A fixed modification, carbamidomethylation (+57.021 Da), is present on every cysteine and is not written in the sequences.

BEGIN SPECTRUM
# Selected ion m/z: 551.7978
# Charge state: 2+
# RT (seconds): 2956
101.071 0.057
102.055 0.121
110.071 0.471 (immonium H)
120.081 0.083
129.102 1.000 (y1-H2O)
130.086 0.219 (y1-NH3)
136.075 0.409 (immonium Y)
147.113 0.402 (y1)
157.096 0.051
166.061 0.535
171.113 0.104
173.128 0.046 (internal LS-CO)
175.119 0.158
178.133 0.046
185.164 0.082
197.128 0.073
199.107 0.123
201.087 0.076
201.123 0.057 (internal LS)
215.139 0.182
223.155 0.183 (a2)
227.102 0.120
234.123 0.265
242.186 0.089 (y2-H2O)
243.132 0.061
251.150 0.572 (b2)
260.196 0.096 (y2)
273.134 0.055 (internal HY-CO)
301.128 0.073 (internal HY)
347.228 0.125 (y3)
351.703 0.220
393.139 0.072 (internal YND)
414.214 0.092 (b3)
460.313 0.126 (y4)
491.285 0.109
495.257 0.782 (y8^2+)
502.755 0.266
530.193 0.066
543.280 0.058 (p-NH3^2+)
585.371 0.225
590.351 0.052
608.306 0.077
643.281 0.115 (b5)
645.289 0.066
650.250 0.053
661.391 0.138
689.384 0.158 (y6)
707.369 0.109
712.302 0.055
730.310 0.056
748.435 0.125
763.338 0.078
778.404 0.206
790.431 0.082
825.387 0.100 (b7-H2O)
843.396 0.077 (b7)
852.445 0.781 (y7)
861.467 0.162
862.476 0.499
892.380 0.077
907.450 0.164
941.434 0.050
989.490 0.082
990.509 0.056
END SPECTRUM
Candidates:
- IHYNDLSLK | 99%
Formula: C50H79N13O15
Calculated monoisotopic mass: 1101.5819 Da
Precursor mass error: -0.7 ppm
Matched intensity: 54%
Bonds covered: 7 of 8
Neutral mass: 1101.581 Da
Residues the ladder does not order: N4-D5
Probably mixed in: ELAEAVGSTVK/2 at m/z 552.30, with 243.132 -> b2 | 491.285 -> y5 | 590.351 -> y6 | 661.391 -> y7 | 790.431 -> y8 | 861.467 -> y9

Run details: Proteolytic enzyme: trypsin. Instrument = Orbitrap Exploris 480; fragmentation = HCD.